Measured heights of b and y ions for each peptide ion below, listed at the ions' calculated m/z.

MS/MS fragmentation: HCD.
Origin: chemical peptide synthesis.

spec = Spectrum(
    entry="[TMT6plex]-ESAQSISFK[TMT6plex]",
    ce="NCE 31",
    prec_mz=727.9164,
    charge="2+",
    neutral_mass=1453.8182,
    m_z=[610.376,1096.620,359.213,810.492,645.341,376.276,845.457,732.373,517.282,932.489,938.551,523.344,446.245,723.460,1009.588,1079.557],
    RelativeIntensity=[100,82,74,65,59,55,54,49,43,41,38,36,34,32,28,21],
    ion=["y3","y8","b1","y5","b4","y1","b6","b5","b3","b7","y6","y2","b2","y4","y7","b8"]
)

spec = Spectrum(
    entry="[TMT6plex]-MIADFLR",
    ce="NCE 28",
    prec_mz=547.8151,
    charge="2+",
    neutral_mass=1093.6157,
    m_z=[435.271,660.359,175.119,361.211,807.427,920.511,474.295,734.420,621.336,288.203,550.298],
    RelativeIntensity=[100,68,57,17,16,10,8,6,4,3,2],
    ion=["y3","b4","y1","b1","b5","b6","b2","y6","y5","y2","y4"]
)

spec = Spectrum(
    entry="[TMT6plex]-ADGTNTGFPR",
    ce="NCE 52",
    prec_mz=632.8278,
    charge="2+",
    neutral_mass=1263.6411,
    m_z=[416.234,175.119,272.172,688.346,574.303,473.256,301.207,849.421,476.262,846.415,577.309,789.394,419.240,691.352],
    RelativeIntensity=[100,78,67,56,49,47,45,22,16,13,9,9,7,4],
    ion=["b2","y1","y2","b5","b4","b3","b1","y8","y4","b7","y5","b6","y3","y6"]
)